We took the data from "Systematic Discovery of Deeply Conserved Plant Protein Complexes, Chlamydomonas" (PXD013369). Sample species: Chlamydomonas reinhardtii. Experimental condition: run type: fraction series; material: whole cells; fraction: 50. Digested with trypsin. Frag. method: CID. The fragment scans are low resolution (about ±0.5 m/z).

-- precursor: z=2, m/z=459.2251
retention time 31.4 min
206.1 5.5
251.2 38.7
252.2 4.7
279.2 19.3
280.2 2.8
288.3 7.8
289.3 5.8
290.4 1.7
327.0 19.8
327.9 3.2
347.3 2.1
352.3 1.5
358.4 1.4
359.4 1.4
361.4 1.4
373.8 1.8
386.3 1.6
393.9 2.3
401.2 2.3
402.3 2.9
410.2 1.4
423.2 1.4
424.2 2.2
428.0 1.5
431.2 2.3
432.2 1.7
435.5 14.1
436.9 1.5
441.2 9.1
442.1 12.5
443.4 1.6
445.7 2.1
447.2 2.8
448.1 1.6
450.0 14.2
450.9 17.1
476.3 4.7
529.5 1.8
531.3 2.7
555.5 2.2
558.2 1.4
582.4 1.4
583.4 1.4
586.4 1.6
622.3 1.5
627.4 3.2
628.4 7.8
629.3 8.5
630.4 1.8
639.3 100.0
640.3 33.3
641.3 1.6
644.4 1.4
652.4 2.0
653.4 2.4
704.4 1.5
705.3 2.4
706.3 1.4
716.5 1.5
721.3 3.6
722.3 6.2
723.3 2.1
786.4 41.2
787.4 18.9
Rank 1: MFYEVTK
Estimated probability: 95%
Lower-ranked matches: n/a
Modifications: none; Precursor error: -0.9 ppm; Bond coverage: 4 of 6; Protein match: Splicing factor 3a, subunit 3 (CHLRE_06g297750v5, A0A2K3DQQ7); Position in protein: 489-495; Organism: Chlamydomonas reinhardtii; Stretches of unproven order: V5-K7
Peak identities: 251.2 (a_2), 279.2 (b_2), 347.3 (y_3), 393.9 (y_6^2), 424.2 (b_3-H2O), 442.1 (b_3), 450.0 (prec-H2O^2), 476.3 (y_4), 639.3 (y_5), 640.3 (y_5 isotope), 786.4 (y_6), 787.4 (y_6 isotope)